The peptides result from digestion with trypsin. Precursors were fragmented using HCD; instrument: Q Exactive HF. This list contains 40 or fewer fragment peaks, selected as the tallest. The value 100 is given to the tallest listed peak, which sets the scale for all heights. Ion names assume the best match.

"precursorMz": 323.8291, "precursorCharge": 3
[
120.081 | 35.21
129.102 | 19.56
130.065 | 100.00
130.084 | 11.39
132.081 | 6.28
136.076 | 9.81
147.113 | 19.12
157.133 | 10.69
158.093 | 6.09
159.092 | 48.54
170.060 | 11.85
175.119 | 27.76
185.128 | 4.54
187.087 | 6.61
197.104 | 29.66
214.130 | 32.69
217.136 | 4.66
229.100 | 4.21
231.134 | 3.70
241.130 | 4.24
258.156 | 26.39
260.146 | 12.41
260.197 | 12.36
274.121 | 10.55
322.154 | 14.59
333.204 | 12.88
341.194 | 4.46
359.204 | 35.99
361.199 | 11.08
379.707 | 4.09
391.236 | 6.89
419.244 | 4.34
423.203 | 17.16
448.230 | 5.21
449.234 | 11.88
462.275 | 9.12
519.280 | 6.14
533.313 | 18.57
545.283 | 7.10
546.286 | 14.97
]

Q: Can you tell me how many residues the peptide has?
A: It has 7 residues.

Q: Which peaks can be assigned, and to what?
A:
175.119,y(1)
322.154,y(2)
423.203,y(3)
214.130,b(2)
361.199,b(3)
158.093,y(1)-17
258.156,y(2)-64
359.204,y(3)-64
545.283,y(4)-64
197.104,b(2)-17
333.204,a(3)
120.081,F immonium
159.092,W immonium

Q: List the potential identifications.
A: GRFWTM(+15.99)R
How sure: 0.98